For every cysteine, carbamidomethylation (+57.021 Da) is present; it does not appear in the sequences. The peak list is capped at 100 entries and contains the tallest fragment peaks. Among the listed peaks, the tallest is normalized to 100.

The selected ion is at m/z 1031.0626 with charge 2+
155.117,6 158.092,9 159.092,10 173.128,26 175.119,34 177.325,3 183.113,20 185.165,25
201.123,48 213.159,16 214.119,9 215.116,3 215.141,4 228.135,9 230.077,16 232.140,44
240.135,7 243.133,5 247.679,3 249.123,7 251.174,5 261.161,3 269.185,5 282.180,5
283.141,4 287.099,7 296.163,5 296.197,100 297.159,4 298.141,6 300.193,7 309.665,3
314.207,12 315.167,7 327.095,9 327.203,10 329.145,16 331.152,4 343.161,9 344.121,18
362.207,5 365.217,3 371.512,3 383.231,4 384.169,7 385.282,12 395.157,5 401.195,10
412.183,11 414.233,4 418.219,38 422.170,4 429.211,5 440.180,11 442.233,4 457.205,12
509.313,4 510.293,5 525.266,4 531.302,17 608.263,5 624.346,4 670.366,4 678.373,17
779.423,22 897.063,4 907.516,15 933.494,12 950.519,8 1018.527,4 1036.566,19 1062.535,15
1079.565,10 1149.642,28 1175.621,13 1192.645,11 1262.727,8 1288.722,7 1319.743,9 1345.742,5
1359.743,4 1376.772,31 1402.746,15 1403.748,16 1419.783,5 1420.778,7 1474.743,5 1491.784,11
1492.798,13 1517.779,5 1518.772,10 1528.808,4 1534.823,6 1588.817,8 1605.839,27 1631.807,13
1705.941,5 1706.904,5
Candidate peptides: no reliable match

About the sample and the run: Proteins were digested with trypsin. Fragmentation: HCD.